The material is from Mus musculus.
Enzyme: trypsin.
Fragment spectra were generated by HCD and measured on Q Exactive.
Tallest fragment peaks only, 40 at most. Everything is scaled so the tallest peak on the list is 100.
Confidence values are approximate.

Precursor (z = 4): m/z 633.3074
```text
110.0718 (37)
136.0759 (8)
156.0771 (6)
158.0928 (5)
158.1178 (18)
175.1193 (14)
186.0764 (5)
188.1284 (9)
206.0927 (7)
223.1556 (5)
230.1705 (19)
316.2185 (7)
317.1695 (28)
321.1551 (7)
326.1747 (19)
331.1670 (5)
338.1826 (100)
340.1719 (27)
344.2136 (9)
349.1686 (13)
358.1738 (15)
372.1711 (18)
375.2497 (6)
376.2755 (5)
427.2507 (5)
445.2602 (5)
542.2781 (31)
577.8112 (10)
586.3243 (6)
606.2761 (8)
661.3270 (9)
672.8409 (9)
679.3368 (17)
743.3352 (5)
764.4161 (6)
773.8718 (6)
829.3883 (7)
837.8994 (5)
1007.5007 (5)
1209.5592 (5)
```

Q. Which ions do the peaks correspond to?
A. 110.0718 [immonium H] | 136.0759 [immonium Y] | 158.0928 [y1-NH3] | 175.1193 [y1] | 230.1705 [tag ion] | 316.2185 [a1] | 321.1551 [y2-NH3] | 338.1826 [y2] | 344.2136 [b1] | 372.1711 [b4^2] | 427.2507 [b2-CH4SO] | 542.2781 [b3-CH4SO] | 606.2761 [b3] | 672.8409 [y8^2] | 679.3368 [b4-CH4SO] | 743.3352 [b4] | 764.4161 [int(NEYK[TMT6plex])] | 773.8718 [y10^2] | 829.3883 [y11-NH3^2] | 837.8994 [y11^2]

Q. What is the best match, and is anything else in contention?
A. [TMT6plex]-NM[Oxidation]N[Deamidated]HIQSDNEYK[TMT6plex]QDYR
Confidence: 0.95

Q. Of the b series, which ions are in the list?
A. b1, b3 and b4.

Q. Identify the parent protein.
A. Nebulin (Neb, A0A571BF58), residues 2153 to 2168.

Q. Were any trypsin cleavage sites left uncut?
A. 1, namely after K12.